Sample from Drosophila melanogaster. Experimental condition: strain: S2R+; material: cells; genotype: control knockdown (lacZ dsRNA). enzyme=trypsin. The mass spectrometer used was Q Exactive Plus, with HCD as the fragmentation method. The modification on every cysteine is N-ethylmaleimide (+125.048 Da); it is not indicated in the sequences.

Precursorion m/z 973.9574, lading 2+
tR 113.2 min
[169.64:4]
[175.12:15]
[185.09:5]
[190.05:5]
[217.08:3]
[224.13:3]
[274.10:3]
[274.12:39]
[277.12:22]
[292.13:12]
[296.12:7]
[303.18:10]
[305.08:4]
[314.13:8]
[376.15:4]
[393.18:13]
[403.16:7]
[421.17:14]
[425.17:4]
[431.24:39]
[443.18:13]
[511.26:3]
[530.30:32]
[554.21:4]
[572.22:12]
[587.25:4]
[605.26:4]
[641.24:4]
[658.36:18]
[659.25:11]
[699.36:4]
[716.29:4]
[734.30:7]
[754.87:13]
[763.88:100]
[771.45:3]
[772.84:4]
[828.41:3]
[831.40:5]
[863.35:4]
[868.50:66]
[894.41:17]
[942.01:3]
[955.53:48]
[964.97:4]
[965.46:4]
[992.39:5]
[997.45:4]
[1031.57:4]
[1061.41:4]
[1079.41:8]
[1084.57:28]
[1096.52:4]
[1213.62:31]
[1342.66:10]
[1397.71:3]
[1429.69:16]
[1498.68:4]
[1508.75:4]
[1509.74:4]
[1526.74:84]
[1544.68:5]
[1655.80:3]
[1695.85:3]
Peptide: GSFEPSEEESPLQVQQR
Estimated confidence: secure, 99%
Modifications: none
Molecular formula: C82H127N23O32
Calculated monoisotopic mass: 1945.9017 Da
Precursor error: -0.8 ppm
Explained intensity: 87%
Backbone bonds with an ion: 14 of 16
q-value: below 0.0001
Source protein: Exocyst complex component 4 (Sec8, Q9VNH6)
Neutral mass: 1945.900 Da
Order taken from the database: G1-F3
Interpreted peaks:
[169.64:4] <?>
[175.12:15] <y1>
[185.09:5] <PS internal>
[190.05:5] <?>
[217.08:3] <SE internal>
[224.13:3] <?>
[274.10:3] <?>
[274.12:39] <b3-H2O>
[277.12:22] <FE internal>
[292.13:12] <b3>
[296.12:7] <EPS-H2O internal>
[303.18:10] <y2>
[305.08:4] <?>
[314.13:8] <EPS internal>
[376.15:4] <?>
[393.18:13] <a4>
[403.16:7] <b4-H2O>
[421.17:14] <b4>
[425.17:4] <?>
[431.24:39] <y3>
[443.18:13] <EPSE internal>
[511.26:3] <?>
[530.30:32] <y4>
[554.21:4] <?>
[572.22:12] <PSEEE internal>
[587.25:4] <b6-H2O>
[605.26:4] <b6>
[641.24:4] <?>
[658.36:18] <y5>
[659.25:11] <PSEEES internal>
[699.36:4] <?>
[716.29:4] <b7-H2O>
[734.30:7] <b7>
[754.87:13] <y13-H2O^2>
[763.88:100] <y13^2>
[771.45:3] <y6>
[772.84:4] <?>
[828.41:3] <y14^2>
[831.40:5] <?>
[863.35:4] <b8>
[868.50:66] <y7>
[894.41:17] <?>
[942.01:3] <?>
[955.53:48] <y8>
[964.97:4] <?>
[965.46:4] <?>
[992.39:5] <b9>
[997.45:4] <?>
[1031.57:4] <?>
[1061.41:4] <b10-H2O>
[1079.41:8] <b10>
[1084.57:28] <y9>
[1096.52:4] <?>
[1213.62:31] <y10>
[1342.66:10] <y11>
[1397.71:3] <?>
[1429.69:16] <y12>
[1498.68:4] <b14-H2O>
[1508.75:4] <?>
[1509.74:4] <?>
[1526.74:84] <y13>
[1544.68:5] <?>
[1655.80:3] <y14>
[1695.85:3] <?>